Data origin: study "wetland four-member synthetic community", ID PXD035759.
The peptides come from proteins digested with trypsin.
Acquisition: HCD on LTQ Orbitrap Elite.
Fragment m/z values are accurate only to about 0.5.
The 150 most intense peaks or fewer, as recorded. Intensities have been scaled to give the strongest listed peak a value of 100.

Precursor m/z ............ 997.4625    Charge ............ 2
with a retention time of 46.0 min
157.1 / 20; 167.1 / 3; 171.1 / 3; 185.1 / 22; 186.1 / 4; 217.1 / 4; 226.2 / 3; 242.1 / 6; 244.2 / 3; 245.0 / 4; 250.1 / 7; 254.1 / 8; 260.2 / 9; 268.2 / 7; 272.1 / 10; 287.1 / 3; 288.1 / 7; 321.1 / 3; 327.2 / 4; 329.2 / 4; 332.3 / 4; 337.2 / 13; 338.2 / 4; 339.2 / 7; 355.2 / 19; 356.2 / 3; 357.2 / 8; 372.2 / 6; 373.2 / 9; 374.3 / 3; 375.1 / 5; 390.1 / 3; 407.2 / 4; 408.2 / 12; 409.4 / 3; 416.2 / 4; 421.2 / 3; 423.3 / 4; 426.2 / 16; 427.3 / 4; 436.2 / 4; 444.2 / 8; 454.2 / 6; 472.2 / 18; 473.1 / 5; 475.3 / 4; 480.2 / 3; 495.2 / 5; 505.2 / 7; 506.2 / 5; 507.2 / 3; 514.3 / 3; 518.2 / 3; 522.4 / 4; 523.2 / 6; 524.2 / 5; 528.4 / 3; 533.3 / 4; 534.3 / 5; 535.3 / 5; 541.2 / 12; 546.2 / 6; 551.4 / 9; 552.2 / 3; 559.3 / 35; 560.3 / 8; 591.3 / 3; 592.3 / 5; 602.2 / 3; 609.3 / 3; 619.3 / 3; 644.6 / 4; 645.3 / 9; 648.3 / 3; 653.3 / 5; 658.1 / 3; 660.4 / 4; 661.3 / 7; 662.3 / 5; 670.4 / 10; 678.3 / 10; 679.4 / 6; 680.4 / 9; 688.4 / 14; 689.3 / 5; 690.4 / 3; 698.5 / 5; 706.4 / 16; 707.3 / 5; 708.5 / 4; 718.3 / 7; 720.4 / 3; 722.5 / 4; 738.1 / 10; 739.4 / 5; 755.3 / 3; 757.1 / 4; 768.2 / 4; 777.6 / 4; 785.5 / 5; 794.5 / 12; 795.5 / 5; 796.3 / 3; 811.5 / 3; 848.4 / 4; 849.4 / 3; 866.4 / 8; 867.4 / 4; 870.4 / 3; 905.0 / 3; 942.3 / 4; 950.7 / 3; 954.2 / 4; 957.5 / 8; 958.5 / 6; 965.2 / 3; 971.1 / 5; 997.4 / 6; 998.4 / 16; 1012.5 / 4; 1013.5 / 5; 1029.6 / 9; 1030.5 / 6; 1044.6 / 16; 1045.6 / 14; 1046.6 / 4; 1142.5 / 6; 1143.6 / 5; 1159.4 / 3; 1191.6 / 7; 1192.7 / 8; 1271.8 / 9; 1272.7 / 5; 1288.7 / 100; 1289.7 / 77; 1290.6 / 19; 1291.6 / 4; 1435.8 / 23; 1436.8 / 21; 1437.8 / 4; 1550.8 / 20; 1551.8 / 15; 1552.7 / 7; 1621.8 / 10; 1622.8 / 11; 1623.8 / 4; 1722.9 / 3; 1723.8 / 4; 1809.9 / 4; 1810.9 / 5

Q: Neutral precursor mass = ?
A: Take the m/z, subtract 1.00728, multiply what remains by 2, and you get 1992.910 Da.

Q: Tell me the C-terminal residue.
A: Lysine, symbol K.

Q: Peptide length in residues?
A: 17 residues long.

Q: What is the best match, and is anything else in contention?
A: SPSTADFPFSYNEQYIK (prob. 99%)

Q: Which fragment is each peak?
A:
| m/z | ion |
|---|---|
| 157.1 | a2 |
| 167.1 | b2-H2O |
| 185.1 | b2 |
| 244.2 | a3 |
| 254.1 | b3-H2O |
| 260.2 | y2 |
| 272.1 | b3 |
| 355.2 | b4-H2O |
| 356.2 | b4-H2O 13C |
| 373.2 | b4 |
| 374.3 | b4 13C |
| 416.2 | a5 |
| 423.3 | y3 |
| 426.2 | b5-H2O |
| 427.3 | b5-H2O 13C |
| 444.2 | b5 |
| 533.3 | y4-H2O |
| 541.2 | b6-H2O |
| 551.4 | y4 |
| 559.3 | b6 |
| 560.3 | b6 13C |
| 678.3 | a7 |
| 680.4 | y5 |
| 688.4 | b7-H2O |
| 689.3 | b7-H2O 13C |
| 706.4 | b7 |
| 707.3 | b7 13C |
| 785.5 | b8-H2O |
| 794.5 | y6 |
| 795.5 | y6 13C |
| 957.5 | y7 |
| 958.5 | y7 13C |
| 1044.6 | y8 |
| 1191.6 | y9 |
| 1288.7 | y10 |
| 1289.7 | y10 13C |
| 1435.8 | y11 |
| 1436.8 | y11 13C |
| 1550.8 | y12 |
| 1551.8 | y12 13C |
| 1621.8 | y13 |
| 1622.8 | y13 13C |
| 1722.9 | y14 |
| 1723.8 | y14 13C |
| 1809.9 | y15 |

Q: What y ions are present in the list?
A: y2, y3, y4, y5, y6, y7, y8, y9, y10, y11, y12, y13, y14 and y15.

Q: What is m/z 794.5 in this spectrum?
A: The ion y6 gives the peak at m/z 794.5; it corresponds to the last 6 residues (NEQYIK), charge 1+.

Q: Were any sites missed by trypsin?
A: Missed cleavages: none.